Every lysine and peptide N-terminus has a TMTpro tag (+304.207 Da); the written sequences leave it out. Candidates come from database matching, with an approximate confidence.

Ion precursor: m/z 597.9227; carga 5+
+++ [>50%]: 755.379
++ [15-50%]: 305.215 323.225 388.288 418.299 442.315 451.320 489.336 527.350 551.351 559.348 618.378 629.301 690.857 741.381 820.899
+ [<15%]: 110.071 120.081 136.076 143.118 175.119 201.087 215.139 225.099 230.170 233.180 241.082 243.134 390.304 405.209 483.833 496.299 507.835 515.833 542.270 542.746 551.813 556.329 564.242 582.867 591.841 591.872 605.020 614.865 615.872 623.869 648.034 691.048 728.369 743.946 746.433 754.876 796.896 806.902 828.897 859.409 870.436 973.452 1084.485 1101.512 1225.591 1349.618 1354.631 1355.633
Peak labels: 451.320 = y1 +K; 442.315 = y2^2 +K; 515.833 = y3^2 +M(ox); 559.348 = y4^2 +S; 623.869 = y5^2 +E; 418.299 = b1 +L; 489.336 = b2 +A; 618.378 = b3 +E; 746.433 = b4 +Q; 551.813 = b7^2 +AER; 690.857 = b9^2 +YD; 755.379 = b10^2 +E; 820.899 = b11^2 +M; 870.436 = b12^2 +V; 483.833 = y3-CH4SO^2; 527.350 = y4-CH4SO^2; 591.872 = y5-CH4SO^2; 614.865 = y5-H2O^2; 390.304 = a1; 201.087 = int AE; 564.242 = int ERYD; 136.076 = imm(Y); 305.215 = cleaved tag
Proposed peptides:
#1 LAEQAERYDEMVESM(ox)KK (confidence 90%)
#2 LAEQAERYDEM(ox)VESMKK (confidence 10%)
The site of the modification is ambiguous.
Elemental formula: C110[13C]21H216N26[15N]6O41S2
Calculated monoisotopic mass: 2984.5769 Da
Precursor mass error: +0.1 ppm
Matched intensity: 57%
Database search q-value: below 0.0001
Species: Homo sapiens
Stretches of unproven order: A5-R7, Y8-D9

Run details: In terms of species, the sample is from Homo sapiens. Conditions of this sample: strain: LNCaP; material: nuclear lysate. The protease here was trypsin. Instrument = Orbitrap Exploris 480; fragmentation = HCD.